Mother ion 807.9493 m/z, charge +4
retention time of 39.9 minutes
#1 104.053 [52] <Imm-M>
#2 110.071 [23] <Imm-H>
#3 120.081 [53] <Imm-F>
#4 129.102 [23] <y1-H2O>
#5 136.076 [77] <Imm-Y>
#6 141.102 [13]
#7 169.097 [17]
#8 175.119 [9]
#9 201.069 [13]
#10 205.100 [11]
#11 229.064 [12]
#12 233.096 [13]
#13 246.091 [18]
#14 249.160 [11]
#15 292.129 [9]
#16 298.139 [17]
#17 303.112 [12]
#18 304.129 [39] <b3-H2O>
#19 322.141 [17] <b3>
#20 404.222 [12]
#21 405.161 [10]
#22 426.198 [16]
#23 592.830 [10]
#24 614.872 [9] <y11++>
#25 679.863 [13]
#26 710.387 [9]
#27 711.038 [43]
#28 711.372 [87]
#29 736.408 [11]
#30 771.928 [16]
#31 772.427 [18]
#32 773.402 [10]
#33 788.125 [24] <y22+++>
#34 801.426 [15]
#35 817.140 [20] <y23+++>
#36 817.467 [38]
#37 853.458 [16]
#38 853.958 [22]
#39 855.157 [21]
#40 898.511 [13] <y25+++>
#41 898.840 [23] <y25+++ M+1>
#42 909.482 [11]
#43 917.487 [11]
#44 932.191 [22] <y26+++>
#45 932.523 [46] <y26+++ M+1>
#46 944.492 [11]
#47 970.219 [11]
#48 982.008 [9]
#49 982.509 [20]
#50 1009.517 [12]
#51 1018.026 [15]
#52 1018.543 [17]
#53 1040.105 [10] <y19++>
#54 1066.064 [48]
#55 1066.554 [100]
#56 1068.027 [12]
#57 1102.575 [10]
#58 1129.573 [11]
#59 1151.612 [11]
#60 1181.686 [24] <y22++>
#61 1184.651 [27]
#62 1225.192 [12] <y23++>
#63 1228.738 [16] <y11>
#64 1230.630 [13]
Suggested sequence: ASYLTMLSPSVSGKVDKVHPLFNVGEIVLK (low)

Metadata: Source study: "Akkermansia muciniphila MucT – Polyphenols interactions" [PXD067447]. The sample under study is from Akkermansia muciniphila ATCC BAA-835. Sample conditions: strain: MucT (ATCC BAA-835); material: cells; medium: basal medium; treatment: vehicle control; time: 21 h. Proteins were digested with trypsin. Which instrument and fragmentation? Orbitrap Exploris 480 and HCD.